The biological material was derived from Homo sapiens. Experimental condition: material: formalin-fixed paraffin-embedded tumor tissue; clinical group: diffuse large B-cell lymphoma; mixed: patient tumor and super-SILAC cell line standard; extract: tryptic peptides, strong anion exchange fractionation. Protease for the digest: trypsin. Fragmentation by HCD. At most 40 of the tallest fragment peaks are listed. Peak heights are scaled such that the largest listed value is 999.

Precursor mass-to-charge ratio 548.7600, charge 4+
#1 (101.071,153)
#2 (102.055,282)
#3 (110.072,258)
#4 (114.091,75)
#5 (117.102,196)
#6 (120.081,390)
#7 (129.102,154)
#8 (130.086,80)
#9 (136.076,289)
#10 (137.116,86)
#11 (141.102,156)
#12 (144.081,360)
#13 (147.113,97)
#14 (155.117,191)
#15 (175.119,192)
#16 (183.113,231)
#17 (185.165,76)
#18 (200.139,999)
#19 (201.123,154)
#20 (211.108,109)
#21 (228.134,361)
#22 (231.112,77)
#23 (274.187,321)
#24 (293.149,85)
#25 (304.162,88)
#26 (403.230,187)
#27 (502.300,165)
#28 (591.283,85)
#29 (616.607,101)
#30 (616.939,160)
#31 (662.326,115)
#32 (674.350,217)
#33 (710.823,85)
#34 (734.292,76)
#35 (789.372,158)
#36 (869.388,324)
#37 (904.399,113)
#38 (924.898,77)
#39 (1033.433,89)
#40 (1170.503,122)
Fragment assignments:
175.119  y1+ +R
274.187  y2+ +V
403.230  y3+ +E
502.300  y4+ +V
674.350  y6+ +GD
789.372  y7+ +N[Deamidated]
904.399  y8+ +D
1033.433  y9+ +E
1170.503  y10+ +H
710.823  y12++ +HL
869.388  y15++ +STE
228.134  b2+ +NI
924.898  y16-NH3++
211.108  b2-NH3+
200.139  a2+
101.071  Q immonium
102.055  E immonium
110.072  H immonium
Peptide call: NIVQSTEHLHEDN[Deamidated]GDVEVR [99%]
Calculated mass: 2191.0142 Da; Mass error: -1.5 ppm; Species: Homo sapiens; Measured neutral mass: 2191.011 Da; Order not shown by the fragments: N1-I2, V3-Q4, S5-E7, H8-L9, G14-D15